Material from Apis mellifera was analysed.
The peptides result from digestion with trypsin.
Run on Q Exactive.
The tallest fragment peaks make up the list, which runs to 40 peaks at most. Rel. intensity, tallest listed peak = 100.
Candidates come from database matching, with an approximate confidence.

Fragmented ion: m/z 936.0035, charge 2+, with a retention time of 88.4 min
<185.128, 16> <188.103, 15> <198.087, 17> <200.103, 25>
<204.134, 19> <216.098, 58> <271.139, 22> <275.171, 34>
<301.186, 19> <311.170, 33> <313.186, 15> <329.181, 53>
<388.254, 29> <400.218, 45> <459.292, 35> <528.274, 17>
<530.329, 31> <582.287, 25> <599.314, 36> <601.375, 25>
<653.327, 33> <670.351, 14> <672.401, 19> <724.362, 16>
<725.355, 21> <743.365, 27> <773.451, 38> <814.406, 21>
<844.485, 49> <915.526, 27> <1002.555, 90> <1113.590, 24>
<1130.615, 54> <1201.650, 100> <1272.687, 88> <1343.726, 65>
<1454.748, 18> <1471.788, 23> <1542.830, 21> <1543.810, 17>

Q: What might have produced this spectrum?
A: NTLAQAAAQSAATAAAALAGK
Est. probability: 99%
Other candidates: n/a

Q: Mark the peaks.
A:
  185.128 internal-LA
  188.103 a2+
  198.087 b2-H2O+
  200.103 internal-AQ
  204.134 y2+
  216.098 b2+
  271.139 internal-AQA
  275.171 y3+
  301.186 a3+
  311.170 b3-H2O+
  313.186 internal-LAQ
  329.181 b3+
  388.254 y4+
  400.218 b4+
  459.292 y5+
  528.274 b5+
  530.329 y6+
  582.287 b6-NH3+
  599.314 b6+
  653.327 b7-NH3+
  670.351 b7+
  672.401 y8+
  724.362 b8-NH3+
  773.451 y9+
  844.485 y10+
  915.526 y11+
  1002.555 y12+
  1113.590 y13-NH3+
  1130.615 y13+
  1201.650 y14+
  1272.687 y15+
  1343.726 y16+
  1454.748 y17-NH3+
  1471.788 y17+
  1542.830 y18+

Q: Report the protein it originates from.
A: Antifreeze protein Maxi (102654146, A0A7M7H625), residues 108 to 128.

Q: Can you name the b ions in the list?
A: b2, b3, b4, b5, b6 and b7.

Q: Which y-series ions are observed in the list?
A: y2, y3, y4, y5, y6, y8, y9, y10, y11, y12, y13, y14, y15, y16, y17 and y18.